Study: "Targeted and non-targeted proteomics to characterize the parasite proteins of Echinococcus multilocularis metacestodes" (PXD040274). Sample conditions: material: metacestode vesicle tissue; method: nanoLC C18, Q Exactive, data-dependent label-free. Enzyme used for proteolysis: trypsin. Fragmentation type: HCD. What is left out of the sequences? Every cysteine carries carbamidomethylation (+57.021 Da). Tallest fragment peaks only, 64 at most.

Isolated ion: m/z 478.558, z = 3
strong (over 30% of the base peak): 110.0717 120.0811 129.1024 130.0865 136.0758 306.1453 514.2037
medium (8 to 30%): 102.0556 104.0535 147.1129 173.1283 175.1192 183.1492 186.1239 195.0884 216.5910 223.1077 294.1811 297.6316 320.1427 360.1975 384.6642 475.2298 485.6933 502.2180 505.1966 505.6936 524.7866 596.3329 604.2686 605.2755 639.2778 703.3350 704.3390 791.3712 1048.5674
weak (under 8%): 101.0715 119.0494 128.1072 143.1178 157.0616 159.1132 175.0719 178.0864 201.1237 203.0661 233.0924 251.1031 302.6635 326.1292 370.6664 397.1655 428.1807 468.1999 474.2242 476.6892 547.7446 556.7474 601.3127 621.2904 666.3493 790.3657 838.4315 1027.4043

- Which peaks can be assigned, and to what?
  immonium E = 102.06 | immonium H = 110.07 | immonium F = 120.08 | y1-H2O = 129.10 | y1-NH3 = 130.09 | y1 = 147.11 | y2 = 294.18 | b5^2 = 320.14 | b6^2 = 384.66 | b7^2 = 428.18 | a4 = 474.22 | b8-H2O^2 = 476.69 | b8^2 = 485.69 | b4 = 502.22 | b9-H2O^2 = 505.20 | b9-NH3^2 = 505.69 | b9^2 = 514.20 | b5 = 639.28 | y6 = 666.35 | b9 = 1027.40

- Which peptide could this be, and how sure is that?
  1) ARCNHESDGIFK (0.99)
Likely interfering peptide: YSVEDNAR, charge 2, m/z 477.22; its peaks: y1 = 175.12 | b2 = 251.10 | y3 = 360.20 | y4 = 475.23 | y5 = 604.27 | y6 = 703.34 | y7 = 790.37